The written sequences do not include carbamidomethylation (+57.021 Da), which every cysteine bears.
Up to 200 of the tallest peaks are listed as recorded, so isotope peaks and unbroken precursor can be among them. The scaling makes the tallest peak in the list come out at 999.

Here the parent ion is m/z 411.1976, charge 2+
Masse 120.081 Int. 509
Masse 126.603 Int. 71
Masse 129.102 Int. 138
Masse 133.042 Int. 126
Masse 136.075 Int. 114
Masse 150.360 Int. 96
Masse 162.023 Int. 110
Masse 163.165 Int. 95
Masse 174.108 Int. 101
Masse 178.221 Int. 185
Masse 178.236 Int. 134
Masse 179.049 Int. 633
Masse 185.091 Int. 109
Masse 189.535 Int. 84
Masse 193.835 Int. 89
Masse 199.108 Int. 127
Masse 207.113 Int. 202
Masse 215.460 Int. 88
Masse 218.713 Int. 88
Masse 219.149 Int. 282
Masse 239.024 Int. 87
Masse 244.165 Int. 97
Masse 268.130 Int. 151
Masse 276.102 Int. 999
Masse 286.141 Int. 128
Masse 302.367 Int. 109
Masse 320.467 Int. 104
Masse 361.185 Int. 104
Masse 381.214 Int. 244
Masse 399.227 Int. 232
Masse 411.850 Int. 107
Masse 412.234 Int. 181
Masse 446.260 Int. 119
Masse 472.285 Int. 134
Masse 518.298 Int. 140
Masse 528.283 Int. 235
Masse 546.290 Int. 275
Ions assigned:
179.049 y1 +C
276.102 y2 +P
199.108 b2 +TP
286.141 b3 +S
399.227 b4 +L
546.290 b5 +F
268.130 b3-H2O
381.214 b4-H2O
528.283 b5-H2O
518.298 a5
185.091 int(PS)
120.081 immonium F
133.042 immonium C(cam)
Assignment: TPSLFPC (confidence 95%)
Calculated monoisotopic mass: 820.3789 Da; Mass error: +2.1 ppm; Explained intensity: 57%; Bonds covered: 5 of 6; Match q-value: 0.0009; Protein match: Galectin-3-binding protein (Lgals3bp, Q07797); Protein positions: 547-553; Taxon: Mus musculus; Measured neutral mass: 820.381 Da; Peptide ends: one end was not made by the enzyme; Residues whose order the peaks leave open: T1-P2

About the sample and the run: Organism: Mus musculus. The sample: strain: MIN6; material: small extracellular vesicles from beta cells. Digested with trypsin. MS/MS on Orbitrap Fusion Lumos, fragmentation by HCD.